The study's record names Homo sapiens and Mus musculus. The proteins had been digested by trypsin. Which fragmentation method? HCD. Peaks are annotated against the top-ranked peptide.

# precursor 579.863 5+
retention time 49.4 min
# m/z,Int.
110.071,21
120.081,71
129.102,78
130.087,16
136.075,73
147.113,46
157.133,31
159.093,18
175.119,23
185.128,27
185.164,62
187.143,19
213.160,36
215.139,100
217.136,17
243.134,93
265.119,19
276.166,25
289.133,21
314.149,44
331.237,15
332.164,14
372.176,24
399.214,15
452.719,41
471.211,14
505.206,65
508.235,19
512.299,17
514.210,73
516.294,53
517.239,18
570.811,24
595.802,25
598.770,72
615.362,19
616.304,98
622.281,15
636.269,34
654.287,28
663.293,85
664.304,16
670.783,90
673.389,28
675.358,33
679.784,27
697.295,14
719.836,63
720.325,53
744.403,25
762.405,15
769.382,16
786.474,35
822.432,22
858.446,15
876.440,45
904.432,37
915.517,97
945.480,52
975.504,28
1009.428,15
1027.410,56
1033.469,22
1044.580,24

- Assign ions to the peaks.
  m/z 110.071: imm. H
m/z 120.081: imm. F
m/z 136.075: imm. Y
m/z 159.093: imm. W
m/z 175.119: y1
m/z 185.164: int VI-CO
m/z 213.160: int VI
m/z 215.139: int IE-CO
m/z 243.134: int IE
m/z 276.166: y2
m/z 289.133: int C[+57.0215]K
m/z 452.719: y7(2+)
m/z 505.206: b8-H2O(2+)
m/z 508.235: y8-H2O(2+)
m/z 514.210: b8(2+)
m/z 517.239: y8(2+)
m/z 598.770: y9(2+)
m/z 616.304: y5
m/z 636.269: b10(2+)
m/z 654.287: y10-H2O(2+)
m/z 663.293: y10(2+)
m/z 670.783: b11-H2O(2+)
m/z 679.784: b11(2+)
m/z 719.836: y11(2+)
m/z 720.325: b12-H2O(2+)
m/z 744.403: y6
m/z 904.432: y7
m/z 1027.410: b8
m/z 1033.469: y8

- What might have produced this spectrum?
  RDHC[+57.0215]QWGSPFSVIEYEC[+57.0215]KPNETR
Certainty: 0.99

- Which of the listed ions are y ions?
  y1, y2, y5, y6, y7, y8, y9, y10 and y11.